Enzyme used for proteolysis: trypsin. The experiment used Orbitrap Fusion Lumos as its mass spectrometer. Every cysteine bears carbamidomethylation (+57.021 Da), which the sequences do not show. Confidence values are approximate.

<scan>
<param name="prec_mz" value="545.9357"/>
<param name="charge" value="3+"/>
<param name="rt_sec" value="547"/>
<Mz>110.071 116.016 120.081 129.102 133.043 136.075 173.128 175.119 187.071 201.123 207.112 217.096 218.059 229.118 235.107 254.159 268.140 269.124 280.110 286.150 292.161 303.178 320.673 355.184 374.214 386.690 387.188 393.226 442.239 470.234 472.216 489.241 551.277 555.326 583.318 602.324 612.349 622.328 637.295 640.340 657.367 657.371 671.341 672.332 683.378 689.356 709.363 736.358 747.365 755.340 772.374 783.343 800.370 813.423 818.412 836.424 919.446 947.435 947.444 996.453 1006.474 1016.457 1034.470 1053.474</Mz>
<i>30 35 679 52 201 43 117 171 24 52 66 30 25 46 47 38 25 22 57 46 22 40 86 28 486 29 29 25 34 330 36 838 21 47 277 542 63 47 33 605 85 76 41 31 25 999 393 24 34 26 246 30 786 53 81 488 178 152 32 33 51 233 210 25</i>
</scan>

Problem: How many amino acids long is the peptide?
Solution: It contains 14 residues.

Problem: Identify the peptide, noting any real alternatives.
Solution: RPSELGCFSLDAQR
ID confidence: 99%

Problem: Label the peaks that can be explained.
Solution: 120.081 = F immonium; 133.043 = C(cam) immonium; 173.128 = int SL-28; 175.119 = y1; 187.071 = int DA; 201.123 = int SL; 207.112 = int FS-28; 217.096 = int FS-18; 218.059 = int GC; 229.118 = int LD; 235.107 = int FS; 254.159 = b2; 286.150 = y2-17; 292.161 = b5^2; 303.178 = y2; 320.673 = b6^2; 374.214 = y3; 387.188 = int SELG; 442.239 = a4; 470.234 = b4; 472.216 = y4-17; 489.241 = y4; 555.326 = a5; 583.318 = b5; 602.324 = y5; 612.349 = a6; 622.328 = b6-18; 640.340 = b6; 671.341 = y6-18; 672.332 = y6-17; 689.356 = y6; 772.374 = a7; 783.343 = b7-17; 800.370 = b7; 818.412 = y7-18; 836.424 = y7; 919.446 = a8; 947.444 = b8; 996.453 = y8; 1006.474 = a9; 1016.457 = b9-18; 1034.470 = b9; 1053.474 = y9

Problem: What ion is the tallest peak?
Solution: The peak at m/z 689.356 is the ion y6, which here means the last 6 residues (SLDAQR), charge 1+.

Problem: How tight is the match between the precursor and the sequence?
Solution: A theoretical m/z of 545.9351 puts the error at +1.1 ppm.

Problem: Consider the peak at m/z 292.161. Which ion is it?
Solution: m/z 292.161 = b5^2; the first 5 residues (RPSEL), charge 2+.

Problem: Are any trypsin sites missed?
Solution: No missed cleavages.